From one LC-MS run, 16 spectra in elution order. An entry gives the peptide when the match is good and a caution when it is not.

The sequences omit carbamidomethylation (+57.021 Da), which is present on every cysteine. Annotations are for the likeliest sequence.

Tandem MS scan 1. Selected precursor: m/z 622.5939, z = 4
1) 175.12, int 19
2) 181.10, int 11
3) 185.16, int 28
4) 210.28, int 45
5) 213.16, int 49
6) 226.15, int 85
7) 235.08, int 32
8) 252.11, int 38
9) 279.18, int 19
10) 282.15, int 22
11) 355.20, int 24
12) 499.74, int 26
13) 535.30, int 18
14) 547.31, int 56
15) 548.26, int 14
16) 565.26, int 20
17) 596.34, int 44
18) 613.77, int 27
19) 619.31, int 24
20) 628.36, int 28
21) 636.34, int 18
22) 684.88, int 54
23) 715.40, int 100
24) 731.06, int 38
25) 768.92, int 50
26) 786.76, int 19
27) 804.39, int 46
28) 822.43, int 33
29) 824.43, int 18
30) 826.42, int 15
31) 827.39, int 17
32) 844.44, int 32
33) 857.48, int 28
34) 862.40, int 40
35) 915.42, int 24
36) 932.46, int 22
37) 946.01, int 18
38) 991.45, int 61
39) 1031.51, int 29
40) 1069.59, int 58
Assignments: b2 226.15; b3-H2O 279.18; PKE internal 355.20; y10 2+ 535.30; y5 547.31; b6 596.34; y12 2+ 636.34; y13 2+ 684.88; y7 715.40; y15 2+ 768.92; y23 3+ 786.76; y16-H2O 2+ 824.43; y8-H2O 826.42; y8 844.44; y18 2+ 946.01; y10 1069.59
Potential peptides: {"KPAPTTPKEPAPTTPKEPAPTTTK via the M+1 peak": 0.90}

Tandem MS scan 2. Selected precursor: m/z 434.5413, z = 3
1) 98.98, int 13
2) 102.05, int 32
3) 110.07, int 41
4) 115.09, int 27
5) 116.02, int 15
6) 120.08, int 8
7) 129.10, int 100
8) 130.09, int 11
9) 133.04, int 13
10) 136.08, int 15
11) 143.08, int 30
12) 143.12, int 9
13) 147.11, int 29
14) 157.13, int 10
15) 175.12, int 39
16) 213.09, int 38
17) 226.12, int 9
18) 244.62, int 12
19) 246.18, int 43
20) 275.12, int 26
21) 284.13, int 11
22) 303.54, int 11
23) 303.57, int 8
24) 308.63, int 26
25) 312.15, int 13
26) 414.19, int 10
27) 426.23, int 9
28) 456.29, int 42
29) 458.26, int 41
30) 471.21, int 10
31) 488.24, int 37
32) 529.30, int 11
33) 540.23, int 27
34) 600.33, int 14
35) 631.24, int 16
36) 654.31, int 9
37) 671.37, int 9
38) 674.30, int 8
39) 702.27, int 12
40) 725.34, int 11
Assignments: y1-H2O 129.10; y1-NH3 130.09; imm. C(cam) 133.04; y1 147.11; y2 246.18; PDV internal 312.15; b3 414.19; y4 458.26; b4 471.21; y5 529.30; y6 600.33; b5 631.24; y7 671.37; b6 702.27
Potential peptides: {"[Delta:H(2)C(2)]-RACGCAAAPDVK": 0.85, "none of these": 0.15}

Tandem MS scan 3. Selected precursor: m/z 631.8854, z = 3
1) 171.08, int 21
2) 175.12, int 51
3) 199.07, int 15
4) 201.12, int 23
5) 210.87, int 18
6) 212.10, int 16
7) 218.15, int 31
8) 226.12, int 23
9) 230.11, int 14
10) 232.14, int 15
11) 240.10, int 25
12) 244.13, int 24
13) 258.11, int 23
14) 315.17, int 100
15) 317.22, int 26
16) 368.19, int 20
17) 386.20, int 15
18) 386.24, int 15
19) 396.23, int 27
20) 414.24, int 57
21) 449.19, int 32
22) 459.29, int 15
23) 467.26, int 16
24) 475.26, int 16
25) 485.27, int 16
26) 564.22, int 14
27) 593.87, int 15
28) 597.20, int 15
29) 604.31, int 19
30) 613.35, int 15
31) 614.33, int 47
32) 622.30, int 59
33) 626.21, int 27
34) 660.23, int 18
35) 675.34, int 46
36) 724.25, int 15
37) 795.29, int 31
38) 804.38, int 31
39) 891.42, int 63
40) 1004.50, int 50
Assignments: y1 175.12; b2-NH3 199.07; y3 449.19; y4 564.22; y14 3+ 593.87; prec-NH3 3+ 626.21; y10 2+ 660.23; y5 724.25; y6 795.29
Potential peptides: {"NTDEDKWGDACDNCR, carrying a calcium ion in place of two protons (+37.947 Da) at an undetermined site": 0.40, "none of these": 0.60}

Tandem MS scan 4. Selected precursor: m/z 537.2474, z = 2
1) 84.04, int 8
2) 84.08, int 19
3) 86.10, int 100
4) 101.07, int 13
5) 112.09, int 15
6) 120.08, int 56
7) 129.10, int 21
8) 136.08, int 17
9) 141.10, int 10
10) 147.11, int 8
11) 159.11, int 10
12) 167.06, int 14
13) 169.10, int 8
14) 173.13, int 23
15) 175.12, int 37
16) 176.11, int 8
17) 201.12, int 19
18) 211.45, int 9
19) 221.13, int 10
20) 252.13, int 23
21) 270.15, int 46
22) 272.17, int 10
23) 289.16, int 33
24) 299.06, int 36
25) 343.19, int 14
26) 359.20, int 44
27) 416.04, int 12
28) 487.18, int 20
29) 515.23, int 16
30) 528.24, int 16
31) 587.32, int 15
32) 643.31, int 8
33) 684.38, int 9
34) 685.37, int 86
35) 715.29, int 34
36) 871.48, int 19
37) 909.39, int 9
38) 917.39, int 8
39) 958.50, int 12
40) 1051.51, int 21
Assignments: imm. L/I 86.10; imm. R-NH3 112.09; imm. F 120.08; y1 175.12; a2 221.13; y2 272.17; y3 359.20; b4 487.18; prec-H2O 2+ 528.24; y5 587.32; b6 715.29; y8-NH3 909.39
Potential peptides: {"FTTDLDSPR with a sodium ion in place of a proton (+21.982 Da) (unlocalised)": 0.90}

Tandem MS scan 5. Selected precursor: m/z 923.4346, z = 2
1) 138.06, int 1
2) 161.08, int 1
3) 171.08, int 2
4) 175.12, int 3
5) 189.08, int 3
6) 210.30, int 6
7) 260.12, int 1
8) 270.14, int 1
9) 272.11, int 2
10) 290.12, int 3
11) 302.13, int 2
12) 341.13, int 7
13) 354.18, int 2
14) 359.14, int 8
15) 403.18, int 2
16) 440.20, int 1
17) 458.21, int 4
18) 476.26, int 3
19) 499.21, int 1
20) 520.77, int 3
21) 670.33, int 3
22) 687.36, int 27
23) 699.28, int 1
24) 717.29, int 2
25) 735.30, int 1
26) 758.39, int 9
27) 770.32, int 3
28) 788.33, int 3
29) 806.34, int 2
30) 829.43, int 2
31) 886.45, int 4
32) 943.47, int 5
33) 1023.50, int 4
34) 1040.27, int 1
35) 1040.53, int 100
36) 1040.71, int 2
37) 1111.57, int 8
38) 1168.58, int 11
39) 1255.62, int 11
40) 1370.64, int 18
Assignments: y1 175.12; a3 260.12; SVD internal 302.13; PGGAA internal 354.18; TSVD internal 403.18; y4 476.26; y12 2+ 520.77; y7-NH3 670.33; y7 687.36; y8 758.39; y9 829.43; y10 886.45; y11 943.47; y12-NH3 1023.50; y12 1040.53; y13 1111.57; y14 1168.58; y15 1255.62; y16 1370.64
Potential peptides: {"N[Deamidated]ATSVDSGAPGGAAPGGPGFR via the M+2 peak": 0.90}

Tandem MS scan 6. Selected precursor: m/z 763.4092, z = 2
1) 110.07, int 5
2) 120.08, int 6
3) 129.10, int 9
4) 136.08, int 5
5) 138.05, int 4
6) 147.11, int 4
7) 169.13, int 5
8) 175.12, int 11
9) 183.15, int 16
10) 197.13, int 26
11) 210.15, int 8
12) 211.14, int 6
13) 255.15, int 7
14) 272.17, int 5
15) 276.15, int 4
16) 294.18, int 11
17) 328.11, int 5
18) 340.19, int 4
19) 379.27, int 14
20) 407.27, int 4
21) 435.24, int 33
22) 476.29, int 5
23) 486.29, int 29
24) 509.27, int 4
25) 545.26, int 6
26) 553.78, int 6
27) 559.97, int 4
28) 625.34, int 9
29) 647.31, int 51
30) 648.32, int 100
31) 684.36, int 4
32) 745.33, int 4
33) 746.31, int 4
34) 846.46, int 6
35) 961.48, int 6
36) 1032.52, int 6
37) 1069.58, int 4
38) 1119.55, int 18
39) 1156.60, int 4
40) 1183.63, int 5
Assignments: y1-H2O 129.10; y1 147.11; a2 169.13; b2 197.13; y2 276.15; b3 294.18; PLE internal 340.19; a4 379.27; b4 407.27; b5-H2O 476.29; y4 486.29; y8 846.46; y9 961.48; y10 1032.52; y11 1119.55
Potential peptides: {"[Delta:H(2)C(2)]-LGPISADSTTAPLEK": 0.85, "none of these": 0.15}

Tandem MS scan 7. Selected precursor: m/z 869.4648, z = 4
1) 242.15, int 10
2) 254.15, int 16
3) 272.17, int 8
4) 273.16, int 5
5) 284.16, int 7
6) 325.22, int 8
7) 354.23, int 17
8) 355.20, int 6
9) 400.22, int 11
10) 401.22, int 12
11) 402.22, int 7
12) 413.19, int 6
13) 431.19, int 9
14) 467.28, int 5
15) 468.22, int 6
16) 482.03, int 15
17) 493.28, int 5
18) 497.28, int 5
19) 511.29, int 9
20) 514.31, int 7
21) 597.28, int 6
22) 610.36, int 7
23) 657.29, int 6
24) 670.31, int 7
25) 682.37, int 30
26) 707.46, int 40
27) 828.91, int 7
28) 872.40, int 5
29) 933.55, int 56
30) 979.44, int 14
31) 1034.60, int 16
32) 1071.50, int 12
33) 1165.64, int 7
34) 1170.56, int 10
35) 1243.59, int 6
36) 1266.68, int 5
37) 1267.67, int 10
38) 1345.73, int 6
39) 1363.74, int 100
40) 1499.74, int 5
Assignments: GPV internal 254.15; PVS internal 284.16; y6 2+ 354.23; PVSA internal 355.20; TQAV internal 400.22; PTMT internal 431.19; y8 2+ 467.28; PVSAVG internal 511.29; b6 610.36; PTMTPE internal 657.29; y12 2+ 682.37; y6 707.46; y8 933.55; y9 1034.60; y10 1165.64; y11 1266.68; y12-H2O 1345.73; y12 1363.74
Potential peptides: {"RLGPVSAVGVTEDEAETTQAVPTMTPEPPIKPR via the M+1 peak": 0.85, "none of these": 0.15}

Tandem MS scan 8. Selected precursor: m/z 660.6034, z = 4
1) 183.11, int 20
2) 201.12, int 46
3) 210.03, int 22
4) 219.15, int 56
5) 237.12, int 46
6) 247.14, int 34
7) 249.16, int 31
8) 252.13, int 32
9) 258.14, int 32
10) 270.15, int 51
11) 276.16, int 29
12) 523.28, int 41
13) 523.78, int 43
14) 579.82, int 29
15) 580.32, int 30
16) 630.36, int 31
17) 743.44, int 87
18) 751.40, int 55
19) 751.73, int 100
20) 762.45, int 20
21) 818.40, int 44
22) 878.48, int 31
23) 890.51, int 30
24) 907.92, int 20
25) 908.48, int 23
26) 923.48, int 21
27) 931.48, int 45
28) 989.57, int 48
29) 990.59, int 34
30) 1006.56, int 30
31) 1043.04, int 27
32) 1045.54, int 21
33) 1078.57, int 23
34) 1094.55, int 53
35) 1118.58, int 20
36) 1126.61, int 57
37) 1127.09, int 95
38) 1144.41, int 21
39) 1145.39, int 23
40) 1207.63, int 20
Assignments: b2-H2O 183.11; b2 201.12; y2-H2O 258.14; b3-H2O 270.15; y2 276.16; y19 3+ 751.73; y7 818.40; y8 931.48; y17 2+ 1043.04; y18 2+ 1078.57; y9 1094.55; y19-NH3 2+ 1118.58; y19 2+ 1127.09; y10 1207.63
Potential peptides: {"ISSVPAIN[Deamidated]NRLEHLYLNNNSIEK": 0.35, "ISSVPAINN[Deamidated]RLEHLYLNNNSIEK": 0.30, "ISSVPAINNRLEHLYLNNNSIEK via the M+1 peak": 0.15, "none of these": 0.20}

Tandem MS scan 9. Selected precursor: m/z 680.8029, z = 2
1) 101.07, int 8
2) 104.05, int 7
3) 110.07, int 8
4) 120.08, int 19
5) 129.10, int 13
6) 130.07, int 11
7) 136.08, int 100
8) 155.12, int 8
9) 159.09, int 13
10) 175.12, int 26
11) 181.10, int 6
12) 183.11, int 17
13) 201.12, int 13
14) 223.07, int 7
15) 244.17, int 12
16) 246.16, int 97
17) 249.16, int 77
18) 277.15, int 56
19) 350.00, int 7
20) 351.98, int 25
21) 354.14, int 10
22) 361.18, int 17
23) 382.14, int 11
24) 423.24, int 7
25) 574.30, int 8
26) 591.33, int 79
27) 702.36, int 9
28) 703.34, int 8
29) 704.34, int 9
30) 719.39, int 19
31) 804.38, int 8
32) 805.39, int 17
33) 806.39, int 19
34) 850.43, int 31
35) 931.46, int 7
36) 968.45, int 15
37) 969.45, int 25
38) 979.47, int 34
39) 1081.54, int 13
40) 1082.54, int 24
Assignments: imm. Q 101.07; imm. M 104.05; imm. F 120.08; imm. Y 136.08; imm. W 159.09; y1 175.12; a2 354.14; b2 382.14; y3 423.24; y5-NH3 574.30; y5 591.33; y6-NH3 702.36; y6 719.39; y7 850.43; y8 979.47
Potential peptides: {"YW[Dioxidation]EMQPATFR": 0.90}

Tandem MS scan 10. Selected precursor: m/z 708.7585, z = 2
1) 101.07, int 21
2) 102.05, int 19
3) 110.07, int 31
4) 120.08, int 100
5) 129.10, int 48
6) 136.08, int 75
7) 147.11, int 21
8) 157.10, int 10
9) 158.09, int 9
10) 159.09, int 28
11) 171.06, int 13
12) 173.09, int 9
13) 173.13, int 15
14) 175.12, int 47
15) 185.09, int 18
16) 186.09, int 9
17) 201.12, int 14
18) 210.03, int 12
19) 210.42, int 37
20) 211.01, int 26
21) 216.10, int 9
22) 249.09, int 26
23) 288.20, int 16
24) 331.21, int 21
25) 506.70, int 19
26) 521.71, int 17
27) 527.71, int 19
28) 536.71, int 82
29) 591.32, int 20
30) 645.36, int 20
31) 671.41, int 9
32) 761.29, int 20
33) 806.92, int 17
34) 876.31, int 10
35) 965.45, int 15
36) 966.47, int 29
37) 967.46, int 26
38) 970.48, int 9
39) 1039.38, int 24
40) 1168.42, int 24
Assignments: imm. E 102.05; imm. F 120.08; imm. Y 136.08; b2-CH4SO 185.09; b2 249.09; y6 761.29; y7 876.31; y8 1039.38; y9 1168.42
Potential peptides: {"M[Oxidation]TEYDCEFANV with a sodium ion in place of a proton (+21.982 Da) (unlocalised)": 0.30, "none of these": 0.70}

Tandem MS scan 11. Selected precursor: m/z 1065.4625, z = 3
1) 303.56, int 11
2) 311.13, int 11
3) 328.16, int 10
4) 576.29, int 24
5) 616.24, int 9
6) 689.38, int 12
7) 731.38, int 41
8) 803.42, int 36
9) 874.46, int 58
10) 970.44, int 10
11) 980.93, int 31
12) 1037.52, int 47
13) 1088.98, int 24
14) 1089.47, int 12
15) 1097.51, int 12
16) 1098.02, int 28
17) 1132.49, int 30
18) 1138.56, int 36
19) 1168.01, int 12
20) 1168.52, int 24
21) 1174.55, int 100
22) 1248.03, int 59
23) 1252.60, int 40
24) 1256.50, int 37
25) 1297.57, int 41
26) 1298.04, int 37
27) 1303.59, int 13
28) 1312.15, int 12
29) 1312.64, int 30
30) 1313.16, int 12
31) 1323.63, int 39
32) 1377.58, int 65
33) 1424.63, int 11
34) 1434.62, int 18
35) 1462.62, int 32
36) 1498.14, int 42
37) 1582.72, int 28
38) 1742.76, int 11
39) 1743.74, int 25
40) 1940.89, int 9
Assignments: b4-NH3 311.13; b4 328.16; y4 576.29; PVCGSD internal 616.24; y5 689.38; y6 803.42; y7 874.46; y8 1037.52; y19 2+ 1088.98; y20 2+ 1132.49; y9 1138.56; y21 2+ 1168.01; y21 2+ isotope 1168.52; y22 2+ 1248.03; y10 1252.60; b12 1256.50; y23 2+ 1297.57; y11 1323.63; y24 2+ 1377.58; b14-H2O 1434.62; y26 2+ 1462.62; y27 2+ 1498.14; y14 1582.72; y15 1742.76
Potential peptides: {"AQAGLCVCASSEPVCGSDANTYANLCQLR plus a sodium ion in place of a proton (+21.982 Da), site not determined": 0.90}

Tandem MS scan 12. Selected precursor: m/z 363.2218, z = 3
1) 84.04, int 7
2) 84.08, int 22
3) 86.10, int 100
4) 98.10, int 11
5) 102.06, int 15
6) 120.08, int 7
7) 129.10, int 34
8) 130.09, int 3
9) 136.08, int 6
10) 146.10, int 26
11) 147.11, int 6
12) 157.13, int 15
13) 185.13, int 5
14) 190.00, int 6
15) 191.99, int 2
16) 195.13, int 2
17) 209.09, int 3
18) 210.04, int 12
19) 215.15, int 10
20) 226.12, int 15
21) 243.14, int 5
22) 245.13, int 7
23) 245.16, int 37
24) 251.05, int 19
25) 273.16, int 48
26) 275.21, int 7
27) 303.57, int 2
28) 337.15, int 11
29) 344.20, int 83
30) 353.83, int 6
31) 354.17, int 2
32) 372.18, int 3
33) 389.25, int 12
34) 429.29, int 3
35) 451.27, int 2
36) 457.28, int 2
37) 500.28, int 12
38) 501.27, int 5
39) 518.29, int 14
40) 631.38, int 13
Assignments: imm. E-H2O 84.04; imm. K-NH3 84.08; imm. L/I 86.10; a1 98.10; imm. E 102.06; imm. F 120.08; y1-H2O 129.10; y1-NH3 130.09; y1 147.11; AI-CO internal 157.13; AI internal 185.13; y3 2+ 195.13; NK internal 243.14; a2 245.16; b2 273.16; y2 275.21; b3 344.20; y3 389.25; a4 429.29; b4 457.28; y4-H2O 500.28; y4-NH3 501.27; y4 518.29; y5 631.38
Potential peptides: {"[Delta:H(2)C(2)]-VFAILENKK": 0.90}

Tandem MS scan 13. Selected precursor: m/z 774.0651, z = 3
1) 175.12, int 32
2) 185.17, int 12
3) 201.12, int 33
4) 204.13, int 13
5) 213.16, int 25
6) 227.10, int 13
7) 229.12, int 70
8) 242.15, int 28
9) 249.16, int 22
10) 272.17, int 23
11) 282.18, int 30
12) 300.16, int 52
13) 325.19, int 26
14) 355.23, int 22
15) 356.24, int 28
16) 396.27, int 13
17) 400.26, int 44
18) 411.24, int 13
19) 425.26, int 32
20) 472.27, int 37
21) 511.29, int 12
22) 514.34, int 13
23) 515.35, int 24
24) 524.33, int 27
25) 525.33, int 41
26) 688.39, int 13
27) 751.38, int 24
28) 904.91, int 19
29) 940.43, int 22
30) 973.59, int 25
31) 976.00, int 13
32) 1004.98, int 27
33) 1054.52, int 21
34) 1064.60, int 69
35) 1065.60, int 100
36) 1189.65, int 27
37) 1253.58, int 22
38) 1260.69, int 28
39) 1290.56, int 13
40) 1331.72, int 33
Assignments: y1 175.12; a2 185.17; b2 213.16; y19 2+ 1004.98; y20 2+ 1054.52
Potential peptides: {"VLVSLSAGGRDEGN[Deamidated]YLDDALVR": 0.40, "none of these": 0.60}

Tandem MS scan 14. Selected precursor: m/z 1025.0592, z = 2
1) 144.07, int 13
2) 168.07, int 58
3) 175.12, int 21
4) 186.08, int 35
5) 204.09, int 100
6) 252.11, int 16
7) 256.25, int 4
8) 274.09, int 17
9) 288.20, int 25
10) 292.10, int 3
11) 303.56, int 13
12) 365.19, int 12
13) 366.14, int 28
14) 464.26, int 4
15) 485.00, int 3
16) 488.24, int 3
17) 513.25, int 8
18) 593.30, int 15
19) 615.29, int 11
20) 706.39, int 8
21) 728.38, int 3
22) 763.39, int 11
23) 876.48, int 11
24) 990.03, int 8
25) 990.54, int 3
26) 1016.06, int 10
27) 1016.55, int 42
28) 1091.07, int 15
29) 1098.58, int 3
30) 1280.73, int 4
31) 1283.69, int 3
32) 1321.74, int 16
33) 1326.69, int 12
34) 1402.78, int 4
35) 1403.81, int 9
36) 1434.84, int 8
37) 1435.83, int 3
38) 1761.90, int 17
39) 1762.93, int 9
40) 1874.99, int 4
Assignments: y1 175.12; b2 252.11; y2 288.20; b3 365.19; b4 464.26; b5 615.29; b6 728.38; prec-H2O 2+ 1016.06; prec-NH3 2+ 1016.55; y12 1321.74; y13 1434.84; b16 1761.90; b17 1874.99
Potential peptides: {"NHLVEIPPNLPSSLVELR with a sodium ion in place of a proton (+21.982 Da); the site is not settled": 0.40, "none of these": 0.60}

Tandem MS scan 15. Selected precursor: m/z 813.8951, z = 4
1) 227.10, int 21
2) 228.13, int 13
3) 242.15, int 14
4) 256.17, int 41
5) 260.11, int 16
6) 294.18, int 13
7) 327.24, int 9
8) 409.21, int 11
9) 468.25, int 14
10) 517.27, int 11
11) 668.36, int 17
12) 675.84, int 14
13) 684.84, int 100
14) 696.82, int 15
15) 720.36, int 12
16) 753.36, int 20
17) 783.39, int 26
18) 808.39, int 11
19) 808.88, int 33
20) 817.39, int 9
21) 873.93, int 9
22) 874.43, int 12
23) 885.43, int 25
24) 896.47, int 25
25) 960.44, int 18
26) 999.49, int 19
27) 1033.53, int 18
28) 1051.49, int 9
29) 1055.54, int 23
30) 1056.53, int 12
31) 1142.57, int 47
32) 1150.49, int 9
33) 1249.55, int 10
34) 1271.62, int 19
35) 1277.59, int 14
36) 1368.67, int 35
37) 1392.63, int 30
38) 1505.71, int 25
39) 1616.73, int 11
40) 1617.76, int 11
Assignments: b3 256.17; y2 294.18; y4 468.25; y6 668.36; y7 783.39; y8 896.47; b9 999.49; b10 1056.53; y14-H2O 1617.76
Potential peptides: {"VGVVQYSHEGTFEAIQ[Ammonia-loss]LDDERIDSLSSFK": 0.30, "none of these": 0.70}

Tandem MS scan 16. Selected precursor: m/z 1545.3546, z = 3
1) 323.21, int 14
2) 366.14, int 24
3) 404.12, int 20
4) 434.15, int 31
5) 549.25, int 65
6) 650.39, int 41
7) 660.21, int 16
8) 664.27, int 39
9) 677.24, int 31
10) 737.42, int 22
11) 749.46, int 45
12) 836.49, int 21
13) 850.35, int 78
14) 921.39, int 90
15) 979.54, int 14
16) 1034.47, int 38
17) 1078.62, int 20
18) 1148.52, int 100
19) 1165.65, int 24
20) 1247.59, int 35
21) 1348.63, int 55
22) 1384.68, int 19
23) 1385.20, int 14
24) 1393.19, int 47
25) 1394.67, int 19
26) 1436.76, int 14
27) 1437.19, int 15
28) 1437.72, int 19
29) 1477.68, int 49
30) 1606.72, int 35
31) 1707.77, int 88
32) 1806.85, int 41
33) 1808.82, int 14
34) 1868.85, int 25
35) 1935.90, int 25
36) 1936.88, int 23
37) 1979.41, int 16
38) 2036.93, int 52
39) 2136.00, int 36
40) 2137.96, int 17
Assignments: PPK internal 323.21; CNE internal 404.12; b3 434.15; y4 549.25; PPKDLV internal 650.39; b5-NH3 660.21; y5 664.27; b5 677.24; y6 850.35; y7 921.39; y8 1034.47; y9 1148.52; y10 1247.59; y11 1348.63; y24-NH3 2+ 1384.68; y24 2+ 1393.19; y12 1477.68; y13 1606.72; y14 1707.77; y15 1806.85; y17 2036.93; y18 2136.00
Potential peptides: {"CICNEGYSGEDCSEVSPPKDLVVTEVTEETVNLAWDNEMR via the M+2 peak": 0.90}

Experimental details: The origin of the sample is Homo sapiens. Human aortic valve leaflets from heart transplant donors (controls) and from patients with calcific aortic valve disease, the latter split into noncalcified and calcified regions, were profiled by extracellular matrix proteomics to study hyalectan remodelling. This dataset holds the guanidine hydrochloride (core matrisome) extracts. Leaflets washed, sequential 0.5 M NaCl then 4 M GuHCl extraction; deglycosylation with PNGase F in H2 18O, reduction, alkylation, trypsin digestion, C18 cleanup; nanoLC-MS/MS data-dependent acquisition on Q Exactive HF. Experimental condition: material: aortic valve leaflet; extract: 4 M guanidine hydrochloride extract (core matrisome), deglycosylated. Protease: trypsin. Spectra were acquired by HCD fragmentation; the instrument was Q Exactive HF.